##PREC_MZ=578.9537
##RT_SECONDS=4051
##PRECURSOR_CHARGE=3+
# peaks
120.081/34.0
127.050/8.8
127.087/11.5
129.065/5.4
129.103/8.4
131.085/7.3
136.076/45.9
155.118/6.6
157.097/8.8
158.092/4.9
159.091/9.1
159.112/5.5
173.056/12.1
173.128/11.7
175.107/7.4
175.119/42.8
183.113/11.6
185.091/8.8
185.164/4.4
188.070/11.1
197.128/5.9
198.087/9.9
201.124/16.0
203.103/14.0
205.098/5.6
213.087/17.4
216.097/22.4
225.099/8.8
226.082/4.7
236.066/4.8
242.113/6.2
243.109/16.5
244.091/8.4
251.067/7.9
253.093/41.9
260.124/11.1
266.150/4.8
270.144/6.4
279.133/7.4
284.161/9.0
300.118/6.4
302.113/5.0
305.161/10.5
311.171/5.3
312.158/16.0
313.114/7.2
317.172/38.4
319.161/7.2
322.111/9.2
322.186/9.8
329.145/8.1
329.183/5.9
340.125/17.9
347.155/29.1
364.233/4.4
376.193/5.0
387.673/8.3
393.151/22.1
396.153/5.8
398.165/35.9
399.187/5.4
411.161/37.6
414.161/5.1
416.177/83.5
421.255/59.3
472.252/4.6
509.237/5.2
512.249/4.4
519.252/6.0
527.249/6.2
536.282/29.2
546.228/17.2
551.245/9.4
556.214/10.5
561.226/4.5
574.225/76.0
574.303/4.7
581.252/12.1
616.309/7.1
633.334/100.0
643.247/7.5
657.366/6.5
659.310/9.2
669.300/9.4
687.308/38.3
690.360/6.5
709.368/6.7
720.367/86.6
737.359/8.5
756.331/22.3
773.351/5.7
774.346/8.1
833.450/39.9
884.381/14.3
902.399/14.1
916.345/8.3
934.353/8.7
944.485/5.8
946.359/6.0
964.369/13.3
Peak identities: 120.081 [imm(F)] | 127.050 [b2^2] | 136.076 [imm(Y)] | 157.097 [internal SP-CO] | 158.092 [y1-NH3] | 173.128 [internal LS-CO] | 175.119 [y1] | 183.113 [internal LS-H2O] | 185.091 [internal SP] | 198.087 [internal SQ-H2O] | 201.124 [internal LS] | 213.087 [internal PD] | 216.097 [internal SQ] | 225.099 [a2] | 253.093 [b2] | 300.118 [internal SPD] | 305.161 [y2-NH3] | 311.171 [internal LSQ-H2O] | 317.172 [y5^2] | 322.111 [b3-H2O] | 322.186 [y2] | 329.183 [internal LSQ] | 340.125 [b3] | 387.673 [b7^2] | 393.151 [b4-H2O] | 399.187 [internal SPDV] | 411.161 [b4] | 421.255 [y3] | 472.252 [y8-H2O^2] | 519.252 [y4-NH3] | 536.282 [y4] | 546.228 [a5] | 556.214 [b5-H2O] | 574.225 [b5] | 616.309 [y5-NH3] | 633.334 [y5] | 659.310 [a6] | 669.300 [b6-H2O] | 687.308 [b6] | 720.367 [y6] | 756.331 [b7-H2O] | 774.346 [b7] | 833.450 [y7] | 884.381 [b8-H2O] | 902.399 [b8] | 944.485 [y8-NH3]
What it could be:
1. DHSAYLSQLSPDVFR 0.99
Modified residues: none
Monoisotopic mass: 1733.8373 Da
Share of listed intensity explained: 66%
Cleavages seen: 13 of 14
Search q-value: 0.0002
Observed mass: 1733.839 Da

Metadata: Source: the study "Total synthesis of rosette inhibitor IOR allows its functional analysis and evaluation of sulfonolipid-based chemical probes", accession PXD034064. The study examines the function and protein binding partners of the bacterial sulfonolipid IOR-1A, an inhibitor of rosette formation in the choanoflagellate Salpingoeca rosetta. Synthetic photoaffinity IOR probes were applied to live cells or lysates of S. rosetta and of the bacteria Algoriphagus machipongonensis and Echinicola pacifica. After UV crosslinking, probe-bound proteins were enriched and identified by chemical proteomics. Digestion enzyme: trypsin.